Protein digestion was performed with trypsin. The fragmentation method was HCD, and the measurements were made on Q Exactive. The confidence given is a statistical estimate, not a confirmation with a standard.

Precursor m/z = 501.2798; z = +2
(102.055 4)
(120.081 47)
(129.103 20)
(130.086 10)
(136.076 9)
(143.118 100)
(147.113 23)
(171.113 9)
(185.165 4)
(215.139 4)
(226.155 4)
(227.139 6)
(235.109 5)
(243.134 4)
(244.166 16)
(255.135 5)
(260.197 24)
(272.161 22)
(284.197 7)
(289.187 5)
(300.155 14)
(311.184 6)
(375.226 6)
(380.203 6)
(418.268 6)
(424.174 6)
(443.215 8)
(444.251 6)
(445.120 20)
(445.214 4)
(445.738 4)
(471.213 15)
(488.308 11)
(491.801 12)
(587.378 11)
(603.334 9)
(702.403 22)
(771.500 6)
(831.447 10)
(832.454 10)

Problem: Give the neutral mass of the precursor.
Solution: 1000.545 Da, the result of (m/z minus 1.00728) times 2.

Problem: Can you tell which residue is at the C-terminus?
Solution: Lysine, K.

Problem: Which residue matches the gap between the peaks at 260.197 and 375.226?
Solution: Delta = 115.029; match: aspartate (D) (residue mass 115.027).

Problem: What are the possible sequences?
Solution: (+57.02)-LEVDIDIK
Reliability: 85%

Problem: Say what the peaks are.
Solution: E immonium (102.055), y1-H2O (129.103), y1-NH3 (130.086), a1 (143.118), y1 (147.113), b1 (171.113), y2 (260.197), a2 (272.161), b2 (300.155), y3 (375.226), int(VDID) (443.215), y4 (488.308), y5 (603.334), y6 (702.403), y7 (831.447), y7 13C (832.454)

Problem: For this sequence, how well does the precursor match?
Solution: We calculate m/z 501.2793, so the error is +1.0 ppm.

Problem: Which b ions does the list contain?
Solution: b1 and b2.

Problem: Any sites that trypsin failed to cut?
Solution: Count: 0.

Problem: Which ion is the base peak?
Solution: At m/z 143.118 the ion is a1, which denotes the first residue (L), charge 1+, minus CO.